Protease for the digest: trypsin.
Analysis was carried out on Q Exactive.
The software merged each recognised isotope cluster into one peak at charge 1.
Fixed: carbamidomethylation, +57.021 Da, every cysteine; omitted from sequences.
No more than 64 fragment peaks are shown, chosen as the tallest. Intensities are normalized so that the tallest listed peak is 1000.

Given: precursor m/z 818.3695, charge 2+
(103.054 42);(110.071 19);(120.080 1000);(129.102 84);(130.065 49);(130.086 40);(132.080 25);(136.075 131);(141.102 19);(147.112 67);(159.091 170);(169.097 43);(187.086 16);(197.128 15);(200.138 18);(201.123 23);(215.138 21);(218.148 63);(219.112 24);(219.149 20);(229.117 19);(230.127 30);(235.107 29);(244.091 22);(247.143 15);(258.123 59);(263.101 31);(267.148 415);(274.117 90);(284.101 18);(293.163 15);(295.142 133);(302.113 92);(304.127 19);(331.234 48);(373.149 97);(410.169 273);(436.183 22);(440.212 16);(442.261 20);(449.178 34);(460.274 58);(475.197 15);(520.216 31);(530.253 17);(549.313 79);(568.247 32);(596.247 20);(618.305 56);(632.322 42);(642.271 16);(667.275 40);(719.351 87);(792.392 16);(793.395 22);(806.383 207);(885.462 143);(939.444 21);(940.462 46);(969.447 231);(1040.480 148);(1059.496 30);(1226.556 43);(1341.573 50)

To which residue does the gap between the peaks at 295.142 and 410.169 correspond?
The residue matching the gap of 115.027 is aspartate (D), residue mass 115.027.

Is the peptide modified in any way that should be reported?
No reportable modification.

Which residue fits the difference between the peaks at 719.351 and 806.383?
The match is serine (S): gap 87.032, residue mass 87.032.

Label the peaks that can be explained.
147.112 y1 +K | 218.148 y2 +A | 331.234 y3 +L | 460.274 y4 +E | 632.322 y6 +GD | 719.351 y7 +S | 806.383 y8 +S | 969.447 y9 +Y | 1040.480 y10 +A | 1226.556 y11 +W | 1341.573 y12 +D | 295.142 b2 +FF | 410.169 b3 +D | 596.247 b4 +W | 667.275 b5 +A | 129.102 y1-H2O | 130.086 y1-NH3 | 200.138 y2-H2O | 201.123 y2-NH3 | 442.261 y4-H2O | 267.148 a2 | 230.127 int(WA-CO) | 235.107 int(AY) | 258.123 int(WA) | 263.101 int(FD) | 274.117 int(DW-CO) | 302.113 int(DW) | 373.149 int(DWA) | 449.178 int(FDW) | 520.216 int(FDWA) | 120.080 imm(F) | 136.075 imm(Y) | 159.091 imm(W)

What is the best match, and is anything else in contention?
FFDWAYSSGDELAK - confident, 99%

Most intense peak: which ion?
At m/z 120.080: imm(F), corresponding to the immonium ion of phenylalanine.

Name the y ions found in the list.
y1, y2, y3, y4, y6, y7, y8, y9, y10, y11 and y12.